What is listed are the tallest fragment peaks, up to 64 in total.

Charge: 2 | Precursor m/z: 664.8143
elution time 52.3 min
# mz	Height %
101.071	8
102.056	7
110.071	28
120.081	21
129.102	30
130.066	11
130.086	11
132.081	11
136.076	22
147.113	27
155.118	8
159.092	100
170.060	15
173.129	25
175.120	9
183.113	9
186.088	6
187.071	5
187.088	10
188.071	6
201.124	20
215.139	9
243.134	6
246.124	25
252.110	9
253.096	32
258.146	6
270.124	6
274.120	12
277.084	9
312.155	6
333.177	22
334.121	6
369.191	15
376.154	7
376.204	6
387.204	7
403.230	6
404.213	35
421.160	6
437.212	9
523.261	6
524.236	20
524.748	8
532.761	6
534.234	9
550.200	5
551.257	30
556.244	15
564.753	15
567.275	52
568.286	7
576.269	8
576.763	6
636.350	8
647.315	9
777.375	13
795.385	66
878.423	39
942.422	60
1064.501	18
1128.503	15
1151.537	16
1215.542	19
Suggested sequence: ISWM[+15.9949]EVYAGEK, confident, 99%
Molecular formula: C60H89N13O19S | Precursor mass error: +1.7 ppm | Intensity explained: 69% | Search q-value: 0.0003 | Observed mass: 1327.614 Da
Ion assignments: 102.056: imm. E, 129.102: y1-H2O+, 130.086: y1-NH3+, 136.076: imm. Y, 147.113: y1+, 159.092: imm. W, 173.129: a2+, 183.113: b2-H2O+, 187.071: int. GE, 201.124: b2+, 246.124: int. SW-CO, 258.146: y2-H2O+, 274.120: int. SW, 277.084: int. M[+15.9949]E, 333.177: y3+, 334.121: int. WM[+15.9949], 369.191: b3-H2O+, 376.154: int. M[+15.9949]EV, 387.204: b3+, 404.213: y4+, 534.234: b4+, 550.200: int. SWM[+15.9949]E, 556.244: y9-NH3++, 564.753: y9++, 567.275: y5+, 777.375: y7-H2O+, 795.385: y7+, 878.423: y8-CH4SO+, 942.422: y8+, 1064.501: y9-CH4SO+, 1128.503: y9+, 1151.537: y10-CH4SO+, 1215.542: y10+

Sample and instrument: Proteolysis was carried out with trypsin.